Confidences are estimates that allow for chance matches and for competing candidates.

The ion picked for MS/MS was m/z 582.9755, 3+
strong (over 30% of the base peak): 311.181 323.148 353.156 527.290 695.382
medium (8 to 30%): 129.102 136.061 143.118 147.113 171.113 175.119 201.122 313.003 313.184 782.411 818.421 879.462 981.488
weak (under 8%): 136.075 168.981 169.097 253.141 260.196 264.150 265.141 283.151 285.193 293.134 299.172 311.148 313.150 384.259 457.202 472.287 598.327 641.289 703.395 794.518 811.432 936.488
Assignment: VAAGLPSGSAGPSPAPSPAR
Confidence: 0.90
Calculated monoisotopic mass: 1745.9060 Da; Precursor error: -0.8 ppm; Backbone bonds with an ion: 9 of 19; Source protein: Caskin-1 (CASKIN1, F6QHA2); Order not shown by the fragments: V1-A2, A3-G4, L5-A10, P16-A19
Matched peaks: 527.290 is y5+ | 695.382 is y7+ | 171.113 is b2+ | 175.119 is y1+ | 879.462 is y9+ | 313.184 is int AAGL | 782.411 is y8+ | 143.118 is a2+ | 598.327 is y6+ | 936.488 is y10+ | 299.172 is b4+ | 811.432 is b10+ | 457.202 is int PSGSAG | 264.150 is y5++ | 313.150 is int SAGP

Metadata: The study's record names Macaca mulatta and Rattus norvegicus. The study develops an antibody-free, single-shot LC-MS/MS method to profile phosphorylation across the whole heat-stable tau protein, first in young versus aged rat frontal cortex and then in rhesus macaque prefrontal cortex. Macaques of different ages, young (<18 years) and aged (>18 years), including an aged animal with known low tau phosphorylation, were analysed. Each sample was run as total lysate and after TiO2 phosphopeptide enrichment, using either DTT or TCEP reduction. Sample details: material: dorsolateral prefrontal cortex; time: 7 years of age; age group: young; extract: heat-stable fraction, total lysate (unenriched). Cleaved with trypsin. The experiment used Q Exactive as its mass spectrometer.